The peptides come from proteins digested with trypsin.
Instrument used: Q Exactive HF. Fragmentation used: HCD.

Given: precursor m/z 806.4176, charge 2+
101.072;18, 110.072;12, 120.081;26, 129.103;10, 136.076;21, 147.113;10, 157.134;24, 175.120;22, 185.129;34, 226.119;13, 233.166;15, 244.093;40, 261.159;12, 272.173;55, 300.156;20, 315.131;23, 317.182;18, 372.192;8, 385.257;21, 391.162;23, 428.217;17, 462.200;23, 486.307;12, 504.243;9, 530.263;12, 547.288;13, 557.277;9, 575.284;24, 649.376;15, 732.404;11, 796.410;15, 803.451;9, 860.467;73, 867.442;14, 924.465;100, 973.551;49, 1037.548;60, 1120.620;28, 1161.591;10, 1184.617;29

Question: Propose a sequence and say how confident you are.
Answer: IADQFLGAM[+15.9949]YTLPR (confident)

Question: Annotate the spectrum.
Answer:
101.072 Q immonium
120.081 F immonium
136.076 Y immonium
157.134 a2
175.120 y1
185.129 b2
233.166 int(FL-CO)
244.093 int(DQ)
261.159 int(FL)
272.173 y2
300.156 b3
315.131 int(ADQ)
385.257 y3
391.162 int(DQF)
428.217 b4
462.200 int(ADQF)
486.307 y4
547.288 a5
557.277 b5-H2O
575.284 b5
649.376 y5
732.404 y6-CH4SO
796.410 y6
860.467 y8-CH4SO
867.442 y7
924.465 y8
973.551 y9-CH4SO
1037.548 y9
1120.620 y10-CH4SO
1184.617 y10

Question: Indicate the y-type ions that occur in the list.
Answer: y1, y2, y3, y4, y5, y6, y7, y8, y9 and y10.

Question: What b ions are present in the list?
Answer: b2, b3, b4 and b5.

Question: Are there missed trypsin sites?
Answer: Zero missed sites.

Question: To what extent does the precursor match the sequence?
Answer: The deviation from the calculated m/z of 806.4136 is +4.9 ppm.